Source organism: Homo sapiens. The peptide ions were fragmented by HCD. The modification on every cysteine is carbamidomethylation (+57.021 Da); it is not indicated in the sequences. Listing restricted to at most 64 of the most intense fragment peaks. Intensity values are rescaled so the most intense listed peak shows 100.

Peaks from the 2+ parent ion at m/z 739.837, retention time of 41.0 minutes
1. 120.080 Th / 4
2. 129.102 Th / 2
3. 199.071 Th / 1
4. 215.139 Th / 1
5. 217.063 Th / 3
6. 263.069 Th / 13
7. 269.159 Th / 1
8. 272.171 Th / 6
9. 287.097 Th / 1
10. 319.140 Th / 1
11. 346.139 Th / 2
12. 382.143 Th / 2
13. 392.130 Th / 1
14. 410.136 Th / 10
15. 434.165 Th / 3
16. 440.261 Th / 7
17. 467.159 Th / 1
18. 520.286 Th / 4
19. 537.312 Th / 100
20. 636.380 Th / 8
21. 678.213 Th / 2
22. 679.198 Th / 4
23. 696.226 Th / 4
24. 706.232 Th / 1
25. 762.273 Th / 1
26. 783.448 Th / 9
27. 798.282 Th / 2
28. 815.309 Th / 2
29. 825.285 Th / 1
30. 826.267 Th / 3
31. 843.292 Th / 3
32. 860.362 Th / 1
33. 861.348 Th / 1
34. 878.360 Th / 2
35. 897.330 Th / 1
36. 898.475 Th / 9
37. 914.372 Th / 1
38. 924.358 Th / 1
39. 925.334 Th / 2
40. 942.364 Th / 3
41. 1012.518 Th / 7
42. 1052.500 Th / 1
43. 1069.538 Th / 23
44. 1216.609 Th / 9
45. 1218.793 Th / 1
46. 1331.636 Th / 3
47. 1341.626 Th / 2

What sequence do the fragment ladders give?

The neutral mass of the precursor (m/z 739.837, 2+) is 1477.659 Da.

Reading the y ions from the C-terminus, with water plus a proton (19.018) as the start:
y2 272.171: +253.153 = a gap consistent with P + R
y4 440.261: +168.090 = a gap consistent with A + P
y5 537.312: +97.051 = P
y6 636.380: +99.068 = V
y7 783.448: +147.068 = F
y8 898.475: +115.027 = D
y9 1012.518: +114.043 = N
y10 1069.538: +57.020 = G
y11 1216.609: +147.071 = F
y12 1331.636: +115.027 = D
What is left from the last y ion to MH+: 147.03 = M(+15.99)

Take a proton (1.007) as the start and read the b series from the N-terminus:
b2 263.069: +262.062 = a gap consistent with D + M(+15.99), or M + M
b3 410.136: +147.067 = F
b4 467.159: +57.023 = G
b6 696.226: +229.067 = a gap consistent with D + N
b7 843.292: +147.066 = F
b8 942.364: +99.072 = V

What the steps support is M[+15.9949]DFGNDFVP<168.090><253.153>; they leave the rest open.

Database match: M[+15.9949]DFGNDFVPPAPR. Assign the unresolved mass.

168.090 Da is PA, whose residues add up to 168.090.
253.153 Da is PR, whose residues add up to 253.154.
Peptide mass: 1477.666 Da (calculated).

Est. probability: 99%
Explained peaks:
120.080 Imm-F
199.071 b2-CH4SO
263.069 b2
272.171 y2
287.097 int(GND)
319.140 int(FGN)
346.139 b3-CH4SO
382.143 a3
392.130 b3-H2O
410.136 b3
434.165 int(DFGN)
440.261 y4
467.159 b4
520.286 y5-NH3
537.312 y5
636.380 y6
678.213 b6-H2O
679.198 b6-NH3
696.226 b6
783.448 y7
825.285 b7-H2O
826.267 b7-NH3
843.292 b7
878.360 b8-CH4SO
898.475 y8
914.372 a8
924.358 b8-H2O
925.334 b8-NH3
942.364 b8
1012.518 y9
1069.538 y10
1216.609 y11
1331.636 y12